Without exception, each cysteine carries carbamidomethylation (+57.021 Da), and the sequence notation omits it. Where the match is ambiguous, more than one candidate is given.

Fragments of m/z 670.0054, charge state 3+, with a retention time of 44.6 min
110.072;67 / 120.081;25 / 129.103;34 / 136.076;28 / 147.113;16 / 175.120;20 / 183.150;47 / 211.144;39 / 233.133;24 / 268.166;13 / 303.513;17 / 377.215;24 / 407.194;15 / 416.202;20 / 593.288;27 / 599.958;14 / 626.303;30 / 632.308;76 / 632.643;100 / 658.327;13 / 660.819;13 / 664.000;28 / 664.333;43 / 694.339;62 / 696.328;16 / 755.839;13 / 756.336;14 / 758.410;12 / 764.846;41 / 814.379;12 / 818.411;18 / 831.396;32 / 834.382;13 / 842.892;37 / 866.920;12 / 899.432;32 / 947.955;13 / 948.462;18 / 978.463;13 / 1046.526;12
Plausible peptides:
#1 LPLGVHSYYFHTTDTTR [99%]
Modifications: none
Matched intensity: 81%
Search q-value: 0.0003
Protein: Glycoside hydrolase family 9 protein (KB449_19600, A0ABT6TK39)
Protein positions: 1202-1218
Observed mass: 2006.994 Da
Peak identities: 175.120 y1; 377.215 y3; 593.288 y5; 694.339 y6; 831.396 y7; 416.202 y7++; 978.463 y8; 764.846 y12++; 814.379 y13++; 842.892 y14++; 899.432 y15++; 599.958 y15+++; 947.955 y16++; 632.308 y16+++; 211.144 b2; 866.920 b15++; 407.194 y7-H2O++; 755.839 y12-H2O++; 756.336 y12-NH3++; 834.382 y14-NH3++; 183.150 a2; 664.000 p-H2O+++; 664.333 p-NH3+++; 268.166 internal-PLG; 110.072 immonium H; 120.081 immonium F; 136.076 immonium Y; 632.643 y16+++ 13C; 948.462 y16++ 13C

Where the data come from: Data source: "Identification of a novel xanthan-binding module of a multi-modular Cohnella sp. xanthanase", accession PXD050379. Origin (species): Cohnella sp. Sample details: strain: 56 VKM B-36720; genome: JAZDQE000000000; material: culture supernatant (secretome); extract: in-gel tryptic digest. Cleaved with trypsin. Instrument: Q Exactive HF; fragmentation: HCD.